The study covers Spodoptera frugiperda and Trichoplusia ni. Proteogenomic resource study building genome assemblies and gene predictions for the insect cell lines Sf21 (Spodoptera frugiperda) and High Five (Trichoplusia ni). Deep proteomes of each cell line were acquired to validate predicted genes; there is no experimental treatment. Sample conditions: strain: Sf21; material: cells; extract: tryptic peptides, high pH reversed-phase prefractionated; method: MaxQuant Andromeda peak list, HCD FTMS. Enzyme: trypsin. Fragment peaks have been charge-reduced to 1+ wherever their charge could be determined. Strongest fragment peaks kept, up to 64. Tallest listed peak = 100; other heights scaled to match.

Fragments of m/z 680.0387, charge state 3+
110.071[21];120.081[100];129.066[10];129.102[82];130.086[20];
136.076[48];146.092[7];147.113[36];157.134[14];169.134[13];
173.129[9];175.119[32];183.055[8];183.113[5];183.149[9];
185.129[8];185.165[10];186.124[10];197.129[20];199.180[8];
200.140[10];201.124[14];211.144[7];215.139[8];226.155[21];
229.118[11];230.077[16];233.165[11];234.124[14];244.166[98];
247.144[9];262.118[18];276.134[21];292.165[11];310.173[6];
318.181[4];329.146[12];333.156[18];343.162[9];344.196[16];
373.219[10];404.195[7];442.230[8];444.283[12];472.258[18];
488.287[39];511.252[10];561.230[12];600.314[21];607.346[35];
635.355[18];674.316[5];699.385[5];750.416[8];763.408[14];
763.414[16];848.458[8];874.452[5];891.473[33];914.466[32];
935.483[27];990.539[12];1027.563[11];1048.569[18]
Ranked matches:
- KYPVFQQVIDNVYSIPK	confident, 99%
Calculated monoisotopic mass: 2037.0935 Da
Intensity explained: 73%
Cleavages seen: 11 of 16
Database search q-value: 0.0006
Measured neutral mass: 2037.094 Da
Order not shown by the fragments: K1-Y2, P3-V4, D10-V12, S14-I15
What each peak is: 120.081 = immonium F | 129.102 = y1-H2O | 130.086 = y1-NH3 | 136.076 = immonium Y | 147.113 = y1 | 169.134 = PV-CO internal | 173.129 = SI-CO internal | 183.113 = SI-H2O internal | 183.149 = IP-CO internal | 197.129 = PV internal | 201.124 = SI internal | 211.144 = IP internal | 226.155 = y2-H2O | 229.118 = ID internal | 230.077 = DN internal | 244.166 = y2 | 247.144 = VF internal | 276.134 = FQ internal | 292.165 = b2 | 318.181 = b5++ | 329.146 = DNV internal | 343.162 = IDN internal | 344.196 = PVF internal | 404.195 = FQQ internal | 442.230 = VIDN internal | 444.283 = y4 | 472.258 = PVFQ internal | 488.287 = b4 | 600.314 = PVFQQ internal | 607.346 = y5 | 635.355 = b5 | 699.385 = PVFQQV internal | 763.414 = b6 | 874.452 = b7-NH3 | 891.473 = b7 | 935.483 = y8 | 990.539 = b8 | 1048.569 = y9